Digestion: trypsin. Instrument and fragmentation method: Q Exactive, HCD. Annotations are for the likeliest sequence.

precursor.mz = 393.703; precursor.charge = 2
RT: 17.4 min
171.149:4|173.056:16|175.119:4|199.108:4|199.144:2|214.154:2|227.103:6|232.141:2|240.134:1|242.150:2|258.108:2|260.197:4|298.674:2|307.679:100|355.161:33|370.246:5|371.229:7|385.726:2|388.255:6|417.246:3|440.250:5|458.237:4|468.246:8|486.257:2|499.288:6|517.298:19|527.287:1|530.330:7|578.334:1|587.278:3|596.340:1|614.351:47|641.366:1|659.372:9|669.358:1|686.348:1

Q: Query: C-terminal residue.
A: Residue: lysine (K).

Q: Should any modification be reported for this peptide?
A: No, there is none to report.

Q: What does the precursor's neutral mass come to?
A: 785.391 Da, from (m/z − 1.00728) × 2.

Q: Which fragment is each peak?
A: 260.197 is y2 +IK, 388.255 is y3 +Q, 517.298 is y4 +E, 614.351 is y5 +P, 307.679 is y5++, 173.056 is b2 +GD, 370.246 is y3-H2O, 371.229 is y3-NH3, 499.288 is y4-H2O, 596.340 is y5-H2O, 298.674 is y5-H2O++, 199.108 is int(PE-CO), 214.154 is int(QI-CO), 227.103 is int(PE), 242.150 is int(QI), 258.108 is int(EQ), 355.161 is int(PEQ), 468.246 is int(PEQI)

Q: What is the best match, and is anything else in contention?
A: GDPEQIK
Certainty: very likely
Other candidates: nothing close

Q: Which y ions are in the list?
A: y2, y3, y4 and y5.

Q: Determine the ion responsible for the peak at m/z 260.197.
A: m/z 260.197 is y2: the last 2 residues (IK), charge 1+.

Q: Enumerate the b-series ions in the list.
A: b2.